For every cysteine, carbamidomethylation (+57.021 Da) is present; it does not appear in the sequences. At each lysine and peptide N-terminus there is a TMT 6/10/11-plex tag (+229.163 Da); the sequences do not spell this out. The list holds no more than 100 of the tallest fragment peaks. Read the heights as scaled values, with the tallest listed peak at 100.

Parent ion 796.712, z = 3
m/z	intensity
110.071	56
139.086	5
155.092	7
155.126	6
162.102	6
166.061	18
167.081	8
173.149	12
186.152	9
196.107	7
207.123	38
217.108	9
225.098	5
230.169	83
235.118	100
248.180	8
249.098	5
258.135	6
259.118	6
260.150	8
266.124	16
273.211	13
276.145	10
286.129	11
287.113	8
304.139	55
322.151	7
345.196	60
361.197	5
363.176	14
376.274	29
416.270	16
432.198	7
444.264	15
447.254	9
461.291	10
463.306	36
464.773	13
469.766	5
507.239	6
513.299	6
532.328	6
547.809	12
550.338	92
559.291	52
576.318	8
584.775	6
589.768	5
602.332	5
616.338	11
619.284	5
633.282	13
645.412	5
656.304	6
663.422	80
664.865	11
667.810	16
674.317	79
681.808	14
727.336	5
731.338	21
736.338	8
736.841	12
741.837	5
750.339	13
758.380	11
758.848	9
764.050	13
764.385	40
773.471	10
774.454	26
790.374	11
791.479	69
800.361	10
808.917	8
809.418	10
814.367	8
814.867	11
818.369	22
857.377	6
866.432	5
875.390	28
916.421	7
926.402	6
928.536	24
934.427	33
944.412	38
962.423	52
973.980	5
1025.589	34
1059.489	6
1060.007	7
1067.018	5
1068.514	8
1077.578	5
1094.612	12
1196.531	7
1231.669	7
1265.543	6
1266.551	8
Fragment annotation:
* 376.274 = y1+ +K
* 463.306 = y2+ +S
* 550.338 = y3+ +S
* 663.422 = y4+ +L
* 791.479 = y5+ +Q
* 928.536 = y6+ +H
* 464.773 = y6++
* 1025.589 = y7+ +P
* 513.299 = y7++
* 345.196 = b1+ +D
* 444.264 = b2+ +V
* 559.291 = b3+ +D
* 674.317 = b4+ +D
* 731.338 = b5+ +G
* 818.369 = b6+ +S
* 875.390 = b7+ +G
* 962.423 = b8+ +S
* 1196.531 = b10+ +PH
* 532.328 = y3-H2O+
* 645.412 = y4-H2O+
* 773.471 = y5-H2O+
* 774.454 = y5-NH3+
* 1094.612 = y8-H3PO4+
* 547.809 = y8-H3PO4++
* 1231.669 = y9-H3PO4+
* 616.338 = y9-H3PO4++
* 664.865 = y10-H3PO4++
* 808.917 = y14-H3PO4++
* 866.432 = y15-H3PO4++
* 656.304 = b4-H2O+
* 800.361 = b6-H2O+
* 857.377 = b7-H2O+
* 944.412 = b8-H2O+
* 589.768 = b10-H2O++
* 1265.543 = b11-H3PO4+
* 633.282 = b11-H3PO4++
* 681.808 = b12-H3PO4++
* 750.339 = b13-H3PO4++
* 814.367 = b14-H3PO4++
* 416.270 = a2+
* 790.374 = a6+
* 934.427 = a8+
* 764.050 = precursor-H3PO4+++
* 207.123 = internal-PH-CO
* 235.118 = internal-PH
* 266.124 = internal-HQ
* 304.139 = internal-SPH-H2O
* 322.151 = internal-SPH
* 363.176 = internal-PHQ
* 110.071 = immonium H
* 230.169 = intact tag
* 809.418 = y14-H3PO4++ M+1
* 814.867 = b14-H3PO4++ M+1
* 1266.551 = b11-H3PO4+ M+1
Peptide matches:
1. DVDDGSGSPHS(+79.97)PHQLSSK 99%
Calculated monoisotopic mass: 2387.1160 Da
Share of listed intensity explained: 79%
Protein match: Serine/threonine-protein kinase WNK1 (WNK1, Q9H4A3)
Residues: 2022-2039

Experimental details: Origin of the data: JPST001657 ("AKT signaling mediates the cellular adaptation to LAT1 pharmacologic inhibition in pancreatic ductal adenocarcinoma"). The sample comes from Homo sapiens. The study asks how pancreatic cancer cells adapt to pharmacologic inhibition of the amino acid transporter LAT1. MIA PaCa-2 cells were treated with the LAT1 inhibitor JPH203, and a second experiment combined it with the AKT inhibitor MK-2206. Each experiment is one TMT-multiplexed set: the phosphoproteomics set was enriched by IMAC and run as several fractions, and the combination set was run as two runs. Digestion enzyme: trypsin. The instrument in this experiment was Q Exactive.